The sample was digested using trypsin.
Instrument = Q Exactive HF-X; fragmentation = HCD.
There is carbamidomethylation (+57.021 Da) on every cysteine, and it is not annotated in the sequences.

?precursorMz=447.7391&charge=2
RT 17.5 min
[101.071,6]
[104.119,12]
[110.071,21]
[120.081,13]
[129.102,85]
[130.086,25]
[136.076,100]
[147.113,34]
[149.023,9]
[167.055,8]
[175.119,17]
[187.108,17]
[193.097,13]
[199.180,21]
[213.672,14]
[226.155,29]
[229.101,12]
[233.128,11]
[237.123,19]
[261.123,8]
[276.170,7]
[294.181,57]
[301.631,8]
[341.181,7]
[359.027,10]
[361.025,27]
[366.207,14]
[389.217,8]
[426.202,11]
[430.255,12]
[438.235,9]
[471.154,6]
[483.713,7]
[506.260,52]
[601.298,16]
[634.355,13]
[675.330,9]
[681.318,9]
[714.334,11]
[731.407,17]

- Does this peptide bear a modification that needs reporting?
  None to report.

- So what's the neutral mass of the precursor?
  The m/z less the proton mass (1.00728), all multiplied by 2, is 893.464 Da.

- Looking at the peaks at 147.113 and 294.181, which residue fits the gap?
  gap=147.068; residue=phenylalanine (F); residue mass=147.068

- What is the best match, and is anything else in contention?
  {"YPKPDFK": "99%"}

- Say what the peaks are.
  {"y1": 147.11, "y2": 294.18, "y4": 506.26, "y5": 634.36, "y6": 731.41, "y6(2+)": 366.21, "b2": 261.12, "b3": 389.22, "b5": 601.30, "y1-H2O": 129.10, "y1-NH3": 130.09, "y2-H2O": 276.17, "a2": 233.13, "internal PK": 226.16, "internal KPD": 341.18, "internal PKPD": 438.24, "immonium F": 120.08, "immonium Y": 136.08}

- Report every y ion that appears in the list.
  y1, y2, y4, y5 and y6.

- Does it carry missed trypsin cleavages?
  No missed cleavages.